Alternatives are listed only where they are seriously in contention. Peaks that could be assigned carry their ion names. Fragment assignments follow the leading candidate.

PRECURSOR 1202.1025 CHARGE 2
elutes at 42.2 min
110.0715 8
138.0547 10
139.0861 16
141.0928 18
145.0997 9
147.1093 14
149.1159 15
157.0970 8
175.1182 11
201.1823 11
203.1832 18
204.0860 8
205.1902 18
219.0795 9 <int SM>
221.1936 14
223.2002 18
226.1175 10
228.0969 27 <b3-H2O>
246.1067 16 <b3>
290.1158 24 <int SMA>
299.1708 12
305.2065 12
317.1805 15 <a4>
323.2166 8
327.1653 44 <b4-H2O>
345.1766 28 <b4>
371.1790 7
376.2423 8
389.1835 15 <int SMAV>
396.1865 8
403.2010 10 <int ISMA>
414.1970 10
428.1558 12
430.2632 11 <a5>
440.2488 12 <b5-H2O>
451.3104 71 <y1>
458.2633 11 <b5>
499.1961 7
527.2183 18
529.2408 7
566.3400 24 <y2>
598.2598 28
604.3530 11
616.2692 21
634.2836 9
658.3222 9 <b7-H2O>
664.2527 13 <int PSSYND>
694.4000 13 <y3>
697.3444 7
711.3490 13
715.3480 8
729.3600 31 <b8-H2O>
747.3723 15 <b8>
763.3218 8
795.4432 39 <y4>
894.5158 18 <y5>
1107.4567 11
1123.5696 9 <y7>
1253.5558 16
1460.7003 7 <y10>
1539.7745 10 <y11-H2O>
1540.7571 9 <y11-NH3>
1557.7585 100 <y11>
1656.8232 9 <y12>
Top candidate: TGSVISMAVPSSYNDVTQDK[+304.2054] (0.99)
Mods: an iTRAQ 8-plex tag on K20
Formula: C95[13C]7H167N26[15N]O37S
Mass error: -1.6 ppm
Share of listed intensity explained: 57%
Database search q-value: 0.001
Neutral mass: 2402.190 Da
Order not shown by the fragments: T1-S3, S6-A8, S11-Y13, N14-D15

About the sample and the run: The sample was sourced from Penaeus vannamei. Sample details: material: hepatopancreas; treatment: white spot syndrome virus infection; time: 12 h post infection. Cleavage enzyme: trypsin. For these measurements the instrument was Q Exactive HF.